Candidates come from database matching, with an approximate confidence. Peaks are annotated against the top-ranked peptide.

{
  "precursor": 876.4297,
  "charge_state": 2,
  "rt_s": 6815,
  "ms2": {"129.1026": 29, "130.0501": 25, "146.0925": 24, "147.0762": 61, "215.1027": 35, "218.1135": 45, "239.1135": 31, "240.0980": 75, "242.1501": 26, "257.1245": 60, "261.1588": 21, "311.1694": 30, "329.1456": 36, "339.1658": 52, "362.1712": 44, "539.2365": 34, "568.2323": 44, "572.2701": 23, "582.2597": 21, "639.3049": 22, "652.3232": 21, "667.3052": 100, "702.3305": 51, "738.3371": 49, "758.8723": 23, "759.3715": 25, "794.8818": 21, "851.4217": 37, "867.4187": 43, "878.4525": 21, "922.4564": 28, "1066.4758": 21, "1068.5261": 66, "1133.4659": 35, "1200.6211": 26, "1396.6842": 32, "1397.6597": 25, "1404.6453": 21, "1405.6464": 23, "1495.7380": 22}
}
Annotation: y1 147.08, y2 218.11, y9 1068.53, y13 1495.74, b2 257.12, y1-NH3 130.05, b2-H2O 239.11, b2-NH3 240.10, b3-NH3 339.17, b5-NH3 568.23, b6-NH3 667.31, b7-NH3 738.34, b12-NH3 1404.65, b12-H2O++ 702.33, b13-H2O++ 758.87, b14-NH3++ 794.88, precursor-H2O++ 867.42, VD internal 215.10, IQ internal 242.15, VDN internal 329.15, QC[Carbamidomethyl]HI internal 539.24, b13-H2O++ isotope 759.37, b12-NH3 isotope 1405.65
Putative IDs:
#1 QQVDNVAQC[Carbamidomethyl]HIQLAQ (good)
Modified residues: carbamidomethylation on C9
Precursor mass error: +1.6 ppm
Share of listed intensity explained: 68%
Bonds covered: 4 of 14
Source protein: Proline-serine-threonine phosphatase-interacting protein 2 (PSTPIP2, Q9H939)
Location: 82-96
Observed mass: 1750.845 Da
Residues whose order the peaks leave open: V3-V6, A7-L13

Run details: Species: Homo sapiens. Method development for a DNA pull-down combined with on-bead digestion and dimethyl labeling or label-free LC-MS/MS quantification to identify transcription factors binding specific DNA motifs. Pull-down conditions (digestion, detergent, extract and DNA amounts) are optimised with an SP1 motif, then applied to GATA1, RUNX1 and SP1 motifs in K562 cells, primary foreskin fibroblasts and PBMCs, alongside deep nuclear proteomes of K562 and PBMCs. Fragmented using HCD.